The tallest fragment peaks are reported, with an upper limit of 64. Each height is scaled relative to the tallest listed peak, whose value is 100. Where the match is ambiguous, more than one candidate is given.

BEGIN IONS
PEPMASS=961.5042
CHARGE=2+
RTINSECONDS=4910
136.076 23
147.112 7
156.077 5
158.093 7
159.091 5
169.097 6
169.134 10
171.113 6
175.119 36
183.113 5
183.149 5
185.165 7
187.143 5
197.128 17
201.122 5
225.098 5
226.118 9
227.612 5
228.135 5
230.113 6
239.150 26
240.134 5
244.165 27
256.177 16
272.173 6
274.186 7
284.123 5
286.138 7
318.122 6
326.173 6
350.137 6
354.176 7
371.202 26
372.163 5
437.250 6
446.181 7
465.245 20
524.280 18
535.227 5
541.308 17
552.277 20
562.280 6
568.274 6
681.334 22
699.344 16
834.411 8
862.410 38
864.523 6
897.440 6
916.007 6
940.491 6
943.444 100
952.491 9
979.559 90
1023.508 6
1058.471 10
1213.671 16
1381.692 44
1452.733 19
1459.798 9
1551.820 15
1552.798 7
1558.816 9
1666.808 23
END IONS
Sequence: VRDVAPLLDAYFVQC(+57.02)R
ID confidence: 0.99
Runners-up: none
Molecular formula: C86H136N24O24S; Monoisotopic mass: 1920.9880 Da; Precursor error: +3.0 ppm; Explained intensity: 63%; Bond coverage: 10 of 15; Protein match: Kinesin (MXAN_3009, Q1D805); Organism: Myxococcus xanthus; Measured neutral mass: 1920.994 Da
Matched peaks:
175.119 → y1
562.280 → y4
943.444 → y7
1058.471 → y8
1381.692 → y11
1452.733 → y12
1551.820 → y13
1666.808 → y14
256.177 → b2
371.202 → b3
541.308 → b5
864.523 → b8
979.559 → b9
1213.671 → b11
1459.798 → b13
158.093 → y1-NH3
318.122 → y2-NH3
446.181 → y3-NH3
239.150 → b2-NH3
354.176 → b3-NH3
524.280 → b5-NH3
952.491 → precursor-H2O²⁺
169.097 → int(AP)
171.113 → int(VA)
228.135 → int(VQ)
286.138 → int(DVA)
350.137 → int(DAY)
136.076 → Imm-Y

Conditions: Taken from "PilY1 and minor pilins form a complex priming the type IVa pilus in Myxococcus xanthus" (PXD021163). In terms of species, the sample is from Myxococcus xanthus DK 1622. The sample: strain: DK1622 derivative. Peptides were generated by digestion with trypsin. Source instrument: Q Exactive.